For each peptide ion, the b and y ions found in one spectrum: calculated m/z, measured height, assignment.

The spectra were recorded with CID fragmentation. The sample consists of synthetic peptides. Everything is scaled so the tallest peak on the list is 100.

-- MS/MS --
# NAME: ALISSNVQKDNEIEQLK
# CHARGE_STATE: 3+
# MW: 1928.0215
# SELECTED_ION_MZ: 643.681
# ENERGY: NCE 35
# m/z	интенсивность	отнесение
873.468	100.0	y7
816.415	62.0	y14^2+
630.382	15.0	y5
772.899	14.0	y13^2+
891.965	12.0	b16^2+
517.298	10.0	y4
558.798	6.0	y9^2+
586.320	6.0	b6
622.828	6.0	y10^2+
729.383	6.0	y12^2+
298.213	5.0	b3
706.873	5.0	b13^2+
759.425	4.0	y6
650.331	3.0	b12^2+
672.362	3.0	y11^2+
685.388	3.0	b7
813.446	3.0	b8
835.423	3.0	b15^2+
185.128	2.0	b2
385.245	2.0	b4
388.255	2.0	y3
528.788	2.0	b10^2+
771.394	2.0	b14^2+
988.495	1.0	y8

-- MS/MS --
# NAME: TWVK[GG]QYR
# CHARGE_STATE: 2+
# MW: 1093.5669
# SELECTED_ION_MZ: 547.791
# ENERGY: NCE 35
# m/z	интенсивность	отнесение
807.447	100.0	y5
288.134	64.0	b2
708.379	64.0	y4
466.241	32.0	y3
404.227	28.0	y5^2+
338.182	18.0	y2
497.267	18.0	y6^2+
387.203	13.0	b3
629.341	13.0	b4
920.462	11.0	b6
175.119	9.0	y1
757.399	9.0	b5
460.735	3.0	b6^2+
354.693	1.0	y4^2+
379.203	1.0	b5^2+

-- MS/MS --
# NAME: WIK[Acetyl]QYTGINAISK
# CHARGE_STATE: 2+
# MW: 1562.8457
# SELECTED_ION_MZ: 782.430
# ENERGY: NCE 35
# m/z	интенсивность	отнесение
632.848	100.0	y11^2+
1094.584	61.0	y10
966.525	57.0	y9
1264.690	44.0	y11
803.462	42.0	y8
470.276	38.0	b3
702.414	34.0	y7
761.398	24.0	b5
532.309	23.0	y5
1330.715	15.0	b11
598.335	14.0	b4
1032.551	14.0	b8
862.446	10.0	b6
234.145	7.0	y2
300.171	7.0	b2
689.390	7.0	y12^2+
1217.631	7.0	b10
347.229	6.0	y3
418.266	6.0	y4
1417.747	6.0	b12
645.393	4.0	y6
709.377	4.0	b12^2+
1146.594	4.0	b9
431.727	3.0	b6^2+
919.467	3.0	b7
609.319	2.0	b10^2+
323.200	1.0	y6^2+
402.235	1.0	y8^2+
516.779	1.0	b8^2+
573.801	1.0	b9^2+
665.861	1.0	b11^2+